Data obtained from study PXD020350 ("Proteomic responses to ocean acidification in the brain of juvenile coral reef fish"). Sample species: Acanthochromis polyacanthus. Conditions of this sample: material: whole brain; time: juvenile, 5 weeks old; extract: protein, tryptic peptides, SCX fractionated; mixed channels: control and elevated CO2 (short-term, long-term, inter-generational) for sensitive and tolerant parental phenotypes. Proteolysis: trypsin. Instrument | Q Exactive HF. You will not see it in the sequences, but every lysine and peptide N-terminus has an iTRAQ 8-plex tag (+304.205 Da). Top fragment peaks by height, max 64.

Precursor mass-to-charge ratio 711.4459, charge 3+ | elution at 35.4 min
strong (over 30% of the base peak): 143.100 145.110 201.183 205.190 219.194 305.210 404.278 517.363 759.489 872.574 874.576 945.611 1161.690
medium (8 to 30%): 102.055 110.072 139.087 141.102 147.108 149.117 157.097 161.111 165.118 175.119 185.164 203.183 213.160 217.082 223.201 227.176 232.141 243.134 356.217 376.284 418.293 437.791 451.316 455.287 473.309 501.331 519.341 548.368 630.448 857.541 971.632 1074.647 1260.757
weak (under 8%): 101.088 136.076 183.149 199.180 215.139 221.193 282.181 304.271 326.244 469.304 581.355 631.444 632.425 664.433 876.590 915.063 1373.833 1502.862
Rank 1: VILELVSEAPIKGR
Match confidence: 99%
Mods: only the fixed ones | Elemental formula: C83[13C]14H170N24[15N]2O26 | Calculated mass: 2131.3190 Da | Precursor error: -1.5 ppm | Bonds covered: 12 of 13 | Organism: Acanthochromis polyacanthus | Measured neutral mass: 2131.316 Da
Identified fragments: [(102.055, "imm. E"), (175.119, "y1"), (185.164, "LV-28 internal"), (199.180, "IL-28 internal"), (213.160, "LV internal"), (215.139, "LE-28 internal"), (217.082, "SE internal"), (227.176, "IL internal"), (232.141, "y2"), (243.134, "LE internal"), (282.181, "API internal"), (305.210, "tag ion"), (356.217, "ILE internal"), (376.284, "a1"), (404.278, "b1"), (437.791, "y5^2"), (455.287, "LELV internal"), (469.304, "ILEL internal"), (473.309, "y6^2"), (517.363, "b2"), (581.355, "y8^2"), (630.448, "b3"), (664.433, "y3"), (759.489, "b4"), (857.541, "y5-17"), (872.574, "b5"), (874.576, "y5"), (945.611, "y6"), (971.632, "b6"), (1074.647, "y7"), (1161.690, "y8"), (1260.757, "y9"), (1373.833, "y10"), (1502.862, "y11")]